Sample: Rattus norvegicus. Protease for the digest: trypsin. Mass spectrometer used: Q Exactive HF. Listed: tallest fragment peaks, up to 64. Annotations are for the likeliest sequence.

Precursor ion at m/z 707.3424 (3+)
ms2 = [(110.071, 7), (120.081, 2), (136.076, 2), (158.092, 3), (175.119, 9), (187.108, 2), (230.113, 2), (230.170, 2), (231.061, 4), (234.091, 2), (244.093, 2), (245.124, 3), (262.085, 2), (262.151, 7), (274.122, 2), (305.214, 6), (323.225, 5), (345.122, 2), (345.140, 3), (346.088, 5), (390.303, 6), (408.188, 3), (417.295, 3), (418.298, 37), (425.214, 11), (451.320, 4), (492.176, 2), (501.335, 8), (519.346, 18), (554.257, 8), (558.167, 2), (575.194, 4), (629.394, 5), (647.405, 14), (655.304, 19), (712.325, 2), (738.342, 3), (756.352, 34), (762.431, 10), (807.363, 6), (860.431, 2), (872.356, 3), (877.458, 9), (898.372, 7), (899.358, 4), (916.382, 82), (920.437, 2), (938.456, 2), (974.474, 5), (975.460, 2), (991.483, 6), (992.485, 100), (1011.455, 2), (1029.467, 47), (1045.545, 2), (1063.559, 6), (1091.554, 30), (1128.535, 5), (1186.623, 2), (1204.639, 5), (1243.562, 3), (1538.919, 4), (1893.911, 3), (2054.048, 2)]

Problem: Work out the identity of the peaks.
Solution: [(992.485, "b6+"), (916.382, "y7+"), (1029.467, "y8+"), (418.298, "b1+"), (756.352, "y6+"), (1091.554, "b7+"), (655.304, "y5+"), (519.346, "b2+"), (647.405, "b3+"), (425.214, "y3+"), (762.431, "b4+"), (175.119, "y1+"), (877.458, "b5+"), (501.335, "b2-H2O+"), (554.257, "y4+"), (262.151, "y2+"), (898.372, "y7-H2O+"), (305.214, "tag ion"), (390.303, "a1+"), (1063.559, "a7+"), (346.088, "internal DDD"), (629.394, "b3-H2O+"), (1204.639, "b8+"), (1128.535, "y9+"), (974.474, "b6-H2O+"), (899.358, "y7-NH3+"), (231.061, "internal DD"), (408.188, "y3-NH3+"), (245.124, "y2-NH3+"), (738.342, "y6-H2O+"), (1243.562, "y10+"), (345.140, "internal TQD"), (158.092, "y1-NH3+"), (274.122, "internal IC(cam)"), (1011.455, "y8-H2O+"), (262.085, "internal C(cam)T"), (230.113, "internal TQ"), (975.460, "b6-NH3+"), (492.176, "internal C(cam)TTE"), (136.076, "imm(Y)"), (860.431, "b5-NH3+"), (234.091, "internal C(cam)T-CO"), (1186.623, "b8-H2O+"), (244.093, "internal QD")]

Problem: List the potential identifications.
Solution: (tmtpro)-ITQDDDVIC(cam)TTEYSR, probability 99%

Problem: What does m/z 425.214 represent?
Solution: The identity of the m/z 425.214 peak is y3+: the last 3 residues (YSR), charge 1+.

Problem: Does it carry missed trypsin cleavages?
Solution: No.

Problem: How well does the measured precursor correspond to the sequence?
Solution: The expected m/z is 707.3427, making the error -0.5 ppm.

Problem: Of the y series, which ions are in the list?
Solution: y1, y2, y3, y4, y5, y6, y7, y8, y9 and y10.